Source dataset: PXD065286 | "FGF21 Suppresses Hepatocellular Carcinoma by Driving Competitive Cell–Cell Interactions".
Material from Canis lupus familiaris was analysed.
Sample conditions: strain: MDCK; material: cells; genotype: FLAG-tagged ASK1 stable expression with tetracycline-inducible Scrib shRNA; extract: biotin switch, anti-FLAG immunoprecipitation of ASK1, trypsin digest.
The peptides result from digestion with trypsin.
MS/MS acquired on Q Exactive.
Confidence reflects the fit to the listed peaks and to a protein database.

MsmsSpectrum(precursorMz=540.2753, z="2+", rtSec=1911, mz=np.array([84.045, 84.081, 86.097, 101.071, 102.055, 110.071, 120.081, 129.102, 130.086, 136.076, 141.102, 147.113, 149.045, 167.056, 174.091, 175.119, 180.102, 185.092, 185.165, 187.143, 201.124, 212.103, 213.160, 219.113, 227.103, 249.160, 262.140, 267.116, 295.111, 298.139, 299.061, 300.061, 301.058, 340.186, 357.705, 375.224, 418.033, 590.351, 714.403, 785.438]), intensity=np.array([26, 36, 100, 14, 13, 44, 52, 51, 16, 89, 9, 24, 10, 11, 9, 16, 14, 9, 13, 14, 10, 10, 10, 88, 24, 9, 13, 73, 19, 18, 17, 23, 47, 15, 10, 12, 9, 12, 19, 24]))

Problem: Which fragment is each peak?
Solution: 147.113 (y1 +K), 262.140 (y2 +D), 375.224 (y3 +I), 714.403 (y6 +PEI), 357.705 (y6²⁺), 785.438 (y7 +A), 295.111 (b2 +YM), 129.102 (y1-H2O), 130.086 (y1-NH3), 267.116 (a2), 298.139 (internal APE), 340.186 (internal PEI), 84.045 (immonium E-H2O), 84.081 (immonium K-NH3), 86.097 (immonium L/I), 102.055 (immonium E), 136.076 (immonium Y)

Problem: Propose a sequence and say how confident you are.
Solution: YMAPEIIDK (firm)